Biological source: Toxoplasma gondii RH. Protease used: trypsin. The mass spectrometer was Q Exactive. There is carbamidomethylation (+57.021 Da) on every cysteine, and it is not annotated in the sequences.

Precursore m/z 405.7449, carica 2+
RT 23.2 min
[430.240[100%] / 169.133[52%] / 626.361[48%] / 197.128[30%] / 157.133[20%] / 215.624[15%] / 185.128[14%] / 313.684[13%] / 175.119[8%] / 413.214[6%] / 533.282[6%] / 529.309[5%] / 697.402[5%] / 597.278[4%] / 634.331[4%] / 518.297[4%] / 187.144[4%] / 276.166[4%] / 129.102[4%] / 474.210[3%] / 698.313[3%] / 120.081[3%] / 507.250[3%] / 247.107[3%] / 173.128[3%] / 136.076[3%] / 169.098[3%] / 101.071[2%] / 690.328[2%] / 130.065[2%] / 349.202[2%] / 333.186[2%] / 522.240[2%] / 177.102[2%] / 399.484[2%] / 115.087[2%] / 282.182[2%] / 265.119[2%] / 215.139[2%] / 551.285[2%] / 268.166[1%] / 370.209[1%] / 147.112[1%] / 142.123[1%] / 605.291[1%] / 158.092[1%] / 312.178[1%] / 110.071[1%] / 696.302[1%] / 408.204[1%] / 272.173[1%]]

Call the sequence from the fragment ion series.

Precursor at m/z 405.7449 and 2+, hence neutral mass 809.475 Da.

Reading the y ions from the C-terminus, with water plus a proton (19.018) as the start:
y1 175.119: +156.101 = R
y2 276.166: +101.047 = T
y3 333.186: +57.020 = G
y4 430.240: +97.054 = P
y5 529.309: +99.069 = V
y6 626.361: +97.052 = P
y7 697.402: +71.041 = A
The whole peptide (MH+) lies 113.08 above the last y ion, matching L/I

b ladder from the N-terminus, baseline proton = 1.007:
b2 185.128: +184.121 = a gap that may be A + L/I (this step gives no order)
b3 282.182: +97.054 = P

The matching peptide is IAPVPGTR; 809.476 Da is its calculated mass. Caveat: nothing in these steps tells L from I.

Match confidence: secure
Peak labels: 157.133: a2, 158.092: y1-NH3, 169.098: internal-AP, 169.133: internal-PV-CO, 175.119: y1, 185.128: b2, 197.128: internal-PV, 215.624: y4++, 268.166: internal-APV, 276.166: y2, 282.182: b3, 313.684: y6++, 333.186: y3, 349.202: y7++, 413.214: y4-NH3, 430.240: y4, 529.309: y5, 626.361: y6, 697.402: y7